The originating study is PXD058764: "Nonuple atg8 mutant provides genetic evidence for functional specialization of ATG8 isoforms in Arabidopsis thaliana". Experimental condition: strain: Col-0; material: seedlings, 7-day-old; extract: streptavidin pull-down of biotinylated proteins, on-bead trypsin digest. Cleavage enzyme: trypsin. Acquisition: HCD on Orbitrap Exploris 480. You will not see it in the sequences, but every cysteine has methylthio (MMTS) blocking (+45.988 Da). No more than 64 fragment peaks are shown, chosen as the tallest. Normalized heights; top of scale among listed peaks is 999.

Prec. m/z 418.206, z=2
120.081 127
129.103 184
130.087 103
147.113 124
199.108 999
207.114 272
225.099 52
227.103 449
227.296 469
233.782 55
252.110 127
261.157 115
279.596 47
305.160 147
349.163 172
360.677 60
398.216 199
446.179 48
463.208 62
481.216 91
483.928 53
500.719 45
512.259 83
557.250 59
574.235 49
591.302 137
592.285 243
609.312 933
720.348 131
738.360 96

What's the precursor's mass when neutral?
834.397 Da, from (m/z − 1.00728) × 2.

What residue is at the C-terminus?
Lysine (K).

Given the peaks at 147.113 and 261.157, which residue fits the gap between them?
The spacing of 114.044 matches asparagine (N), whose residue mass is 114.043.

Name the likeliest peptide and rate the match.
PEPNHNK
Reliability: very strong, 99%

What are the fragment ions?
147.113 -> y1+; 261.157 -> y2+; 398.216 -> y3+; 512.259 -> y4+; 609.312 -> y5+; 305.160 -> y5++; 738.360 -> y6+; 227.103 -> b2+; 129.103 -> y1-H2O+; 130.087 -> y1-NH3+; 592.285 -> y5-NH3+; 720.348 -> y6-H2O+; 360.677 -> y6-H2O++; 557.250 -> b5-H2O+; 199.108 -> a2+; 252.110 -> internal NH; 349.163 -> internal PNH; 463.208 -> internal PNHN

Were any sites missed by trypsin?
There are none.

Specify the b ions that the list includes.
b2.

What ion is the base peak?
The peak at m/z 199.108 is assigned to a2+, which represents the first 2 residues (PE), charge 1+, minus CO.

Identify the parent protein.
Nodulin-related protein 1 (NRP1, Q9ZQ80), residues 22 to 28; it is shared, with other genes numbering 2.